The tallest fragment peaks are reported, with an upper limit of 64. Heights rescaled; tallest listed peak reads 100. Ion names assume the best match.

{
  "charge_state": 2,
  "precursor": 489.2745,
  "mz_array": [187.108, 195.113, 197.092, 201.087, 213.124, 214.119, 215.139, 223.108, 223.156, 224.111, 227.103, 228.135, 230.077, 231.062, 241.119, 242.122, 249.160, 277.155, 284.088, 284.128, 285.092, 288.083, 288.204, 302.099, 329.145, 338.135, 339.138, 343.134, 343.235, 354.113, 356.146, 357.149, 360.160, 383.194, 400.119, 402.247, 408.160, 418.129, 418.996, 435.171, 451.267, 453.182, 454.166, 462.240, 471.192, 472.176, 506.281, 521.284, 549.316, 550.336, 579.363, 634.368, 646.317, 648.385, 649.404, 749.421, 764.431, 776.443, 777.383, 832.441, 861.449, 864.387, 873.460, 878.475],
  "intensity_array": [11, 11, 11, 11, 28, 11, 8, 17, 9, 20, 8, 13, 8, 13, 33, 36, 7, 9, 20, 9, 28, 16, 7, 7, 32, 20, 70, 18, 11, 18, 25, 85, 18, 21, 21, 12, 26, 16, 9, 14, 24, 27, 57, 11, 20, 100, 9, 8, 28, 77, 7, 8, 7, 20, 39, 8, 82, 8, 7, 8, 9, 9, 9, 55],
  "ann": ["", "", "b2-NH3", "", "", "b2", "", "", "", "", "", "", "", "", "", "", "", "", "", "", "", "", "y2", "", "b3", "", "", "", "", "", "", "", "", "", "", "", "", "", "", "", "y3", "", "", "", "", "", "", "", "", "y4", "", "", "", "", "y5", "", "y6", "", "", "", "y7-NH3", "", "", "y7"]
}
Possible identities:
#1 VNDVVYIR	99%
Formula: C44H72N12O13
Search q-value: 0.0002
Species: Saccharomyces cerevisiae
Precursor neutral mass: 976.534 Da

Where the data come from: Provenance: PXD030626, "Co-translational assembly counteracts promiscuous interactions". Origin (species): Saccharomyces cerevisiae. Conditions of this sample: material: affinity pull-down eluate. The proteins had been digested by trypsin. MS instrument: Orbitrap Fusion Lumos. Fragment m/z values are singly charged equivalents where a charge could be assigned, and as recorded otherwise.